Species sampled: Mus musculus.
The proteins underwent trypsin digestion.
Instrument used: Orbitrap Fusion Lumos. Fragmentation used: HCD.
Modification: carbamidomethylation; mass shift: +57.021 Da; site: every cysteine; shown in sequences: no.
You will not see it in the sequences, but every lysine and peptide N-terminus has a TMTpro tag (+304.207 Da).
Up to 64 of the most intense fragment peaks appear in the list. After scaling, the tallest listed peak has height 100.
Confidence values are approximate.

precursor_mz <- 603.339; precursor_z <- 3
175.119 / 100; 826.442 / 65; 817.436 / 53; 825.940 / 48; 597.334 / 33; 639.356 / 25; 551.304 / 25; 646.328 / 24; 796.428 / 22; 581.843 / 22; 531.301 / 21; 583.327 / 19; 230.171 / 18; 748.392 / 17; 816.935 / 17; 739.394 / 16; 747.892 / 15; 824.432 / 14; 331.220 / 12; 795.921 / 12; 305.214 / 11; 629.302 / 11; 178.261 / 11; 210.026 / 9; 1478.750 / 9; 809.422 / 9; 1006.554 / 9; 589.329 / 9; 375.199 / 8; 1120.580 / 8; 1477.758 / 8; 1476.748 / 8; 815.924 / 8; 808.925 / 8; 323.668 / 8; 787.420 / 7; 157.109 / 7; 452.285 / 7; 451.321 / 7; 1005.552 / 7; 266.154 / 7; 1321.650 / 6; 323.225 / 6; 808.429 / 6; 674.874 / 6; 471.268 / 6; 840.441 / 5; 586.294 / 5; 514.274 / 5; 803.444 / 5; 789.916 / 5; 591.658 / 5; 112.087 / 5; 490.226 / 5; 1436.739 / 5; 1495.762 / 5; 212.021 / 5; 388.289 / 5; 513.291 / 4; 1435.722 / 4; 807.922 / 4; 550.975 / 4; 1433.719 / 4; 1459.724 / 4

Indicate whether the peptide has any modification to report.
No reportable modification.

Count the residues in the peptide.
Peptide length = 9 residues.

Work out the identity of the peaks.
y1	175.119
y2	331.220
y4	531.301
y4²⁺	266.154
y5	646.328
y5²⁺	323.668
b1	452.285
b4²⁺	581.843
b5²⁺	639.356
b6²⁺	674.874
b7²⁺	739.394
y1-H2O	157.109
y4-H2O	513.291
y4-NH3	514.274
y5-NH3	629.302
b8-NH3²⁺	808.925
precursor-H2O³⁺	597.334
imm R-NH3	112.087
intact tag	305.214
b8-NH3²⁺ M+1	809.422

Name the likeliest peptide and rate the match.
1. FKYDDAERR 0.99

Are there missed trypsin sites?
Yes: after K2 and R8 (2 in all).

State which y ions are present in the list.
y1, y2, y4 and y5.

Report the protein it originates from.
Elongation factor 1-delta (Eef1d, P57776), residues 16 to 24.

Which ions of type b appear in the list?
b1, b4, b5, b6 and b7.